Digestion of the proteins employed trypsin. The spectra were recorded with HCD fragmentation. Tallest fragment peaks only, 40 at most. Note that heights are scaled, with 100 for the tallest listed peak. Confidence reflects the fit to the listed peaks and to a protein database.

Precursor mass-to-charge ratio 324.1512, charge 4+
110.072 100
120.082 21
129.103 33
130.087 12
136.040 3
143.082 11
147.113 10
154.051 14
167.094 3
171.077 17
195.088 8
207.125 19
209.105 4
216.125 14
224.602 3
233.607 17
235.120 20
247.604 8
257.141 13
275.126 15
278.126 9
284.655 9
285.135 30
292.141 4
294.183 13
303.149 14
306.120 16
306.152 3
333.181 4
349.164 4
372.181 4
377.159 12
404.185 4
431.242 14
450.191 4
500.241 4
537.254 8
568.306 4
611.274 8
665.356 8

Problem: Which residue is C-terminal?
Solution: K = lysine.

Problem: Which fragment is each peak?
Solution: 147.11 y(1); 294.18 y(2); 431.24 y(3); 216.13 y(3)++; 568.31 y(4); 284.66 y(4)++; 665.36 y(5); 333.18 y(5)++; 129.10 y(1)-H2O; 130.09 y(1)-NH3; 171.08 b(2)-CH4SO; 306.12 b(6)-H2O++; 167.09 int. GH-CO; 195.09 int. GH; 207.13 int. PH-CO; 209.11 int. HA; 235.12 int. PH; 257.14 int. HF-CO; 275.13 int. HH; 285.14 int. HF; 372.18 int. PHH; 110.07 immonium H; 120.08 immonium F

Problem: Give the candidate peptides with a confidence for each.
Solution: {"SM[+15.9949]EGHAPHHFK": "99%"}